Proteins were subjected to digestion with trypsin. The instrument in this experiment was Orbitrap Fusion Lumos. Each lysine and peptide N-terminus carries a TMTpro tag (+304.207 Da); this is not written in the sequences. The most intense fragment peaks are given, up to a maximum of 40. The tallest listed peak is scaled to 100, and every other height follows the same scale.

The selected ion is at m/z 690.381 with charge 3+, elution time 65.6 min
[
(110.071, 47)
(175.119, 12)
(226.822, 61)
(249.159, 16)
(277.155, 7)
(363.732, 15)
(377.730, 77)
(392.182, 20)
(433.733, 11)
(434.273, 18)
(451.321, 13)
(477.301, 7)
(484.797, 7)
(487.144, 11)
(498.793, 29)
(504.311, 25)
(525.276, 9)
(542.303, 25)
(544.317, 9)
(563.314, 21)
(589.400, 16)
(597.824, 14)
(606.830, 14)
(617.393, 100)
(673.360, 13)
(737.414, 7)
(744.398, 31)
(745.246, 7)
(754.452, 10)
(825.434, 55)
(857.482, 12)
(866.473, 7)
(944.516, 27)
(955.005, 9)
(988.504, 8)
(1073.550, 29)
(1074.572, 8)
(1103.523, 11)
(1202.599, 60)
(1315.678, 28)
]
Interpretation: AAGLHLQ(+0.98)ESIAEQGALR (0.99)
Matched intensity: 65% | Backbone bonds with an ion: 11 of 16
Explained peaks:
110.071: Imm-H
175.119: y1
377.730: b5++
434.273: b6++
498.793: b7++
504.311: b3
544.317: y5
563.314: b8++
589.400: a4
597.824: b9-H2O++
606.830: b9++
617.393: b4
673.360: y6
744.398: y7
754.452: b5
857.482: y8
944.516: y9
1073.550: y10
1202.599: y11
1315.678: y12